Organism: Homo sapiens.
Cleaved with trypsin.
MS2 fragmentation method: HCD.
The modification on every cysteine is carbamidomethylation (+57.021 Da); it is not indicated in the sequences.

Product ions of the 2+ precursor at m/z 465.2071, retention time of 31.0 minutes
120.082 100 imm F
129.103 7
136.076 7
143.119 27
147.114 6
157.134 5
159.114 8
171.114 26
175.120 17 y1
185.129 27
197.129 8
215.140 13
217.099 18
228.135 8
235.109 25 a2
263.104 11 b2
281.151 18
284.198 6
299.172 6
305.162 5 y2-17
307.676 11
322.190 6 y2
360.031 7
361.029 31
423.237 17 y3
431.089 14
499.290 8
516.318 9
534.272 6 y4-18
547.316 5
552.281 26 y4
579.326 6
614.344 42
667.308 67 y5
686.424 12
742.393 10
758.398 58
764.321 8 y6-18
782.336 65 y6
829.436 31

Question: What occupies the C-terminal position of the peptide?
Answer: R (arginine).

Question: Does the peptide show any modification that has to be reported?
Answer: Yes. Reportable: deamidation on N3.

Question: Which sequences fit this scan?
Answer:
1. FDN[Deamidated]ETFR: 99%

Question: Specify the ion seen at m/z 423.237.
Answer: m/z 423.237: y3, the last 3 residues (TFR), charge 1+.

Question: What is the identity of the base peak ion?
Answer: m/z 120.082 represents imm F, namely the immonium ion of phenylalanine.

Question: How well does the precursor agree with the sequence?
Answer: m/z (calc) = 465.2036; error = +7.5 ppm.

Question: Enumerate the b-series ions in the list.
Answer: b2.